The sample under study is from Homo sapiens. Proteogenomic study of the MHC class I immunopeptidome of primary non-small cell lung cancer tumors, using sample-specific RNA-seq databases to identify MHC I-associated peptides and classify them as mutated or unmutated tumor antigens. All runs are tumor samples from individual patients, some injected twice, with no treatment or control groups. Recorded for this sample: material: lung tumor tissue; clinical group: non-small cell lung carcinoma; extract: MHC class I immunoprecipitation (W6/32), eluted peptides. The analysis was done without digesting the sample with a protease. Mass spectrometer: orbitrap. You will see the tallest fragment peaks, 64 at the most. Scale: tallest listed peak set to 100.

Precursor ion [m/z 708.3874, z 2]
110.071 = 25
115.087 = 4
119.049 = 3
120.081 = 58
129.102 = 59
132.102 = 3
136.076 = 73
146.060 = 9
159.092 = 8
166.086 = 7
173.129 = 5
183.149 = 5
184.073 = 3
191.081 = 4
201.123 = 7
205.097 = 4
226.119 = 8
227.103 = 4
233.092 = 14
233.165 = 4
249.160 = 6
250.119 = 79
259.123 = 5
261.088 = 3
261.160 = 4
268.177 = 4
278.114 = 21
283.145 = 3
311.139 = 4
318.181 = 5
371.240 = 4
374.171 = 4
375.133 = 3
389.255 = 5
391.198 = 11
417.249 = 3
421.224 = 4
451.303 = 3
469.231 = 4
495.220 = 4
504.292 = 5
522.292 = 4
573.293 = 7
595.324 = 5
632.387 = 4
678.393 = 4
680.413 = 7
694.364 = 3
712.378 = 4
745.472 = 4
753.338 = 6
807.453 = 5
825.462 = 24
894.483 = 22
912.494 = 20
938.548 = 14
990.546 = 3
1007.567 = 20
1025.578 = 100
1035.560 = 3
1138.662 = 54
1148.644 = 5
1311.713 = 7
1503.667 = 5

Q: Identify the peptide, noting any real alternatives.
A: NYLSIFRKFDL
Confidence: high

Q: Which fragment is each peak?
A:
1025.578,y8+
250.119,a2+
136.076,imm. Y
120.081,imm. F
1138.662,y9+
825.462,y6+
894.483,b7+
278.114,b2+
1007.567,y8-H2O+
938.548,y7+
391.198,b3+
201.123,LS internal
807.453,y6-H2O+
504.292,y8-H2O++
173.129,LS-CO internal
261.160,IF internal
678.393,y5+
522.292,y4+
374.171,b3-NH3+
233.165,IF-CO internal
261.088,b2-NH3+
132.102,y1+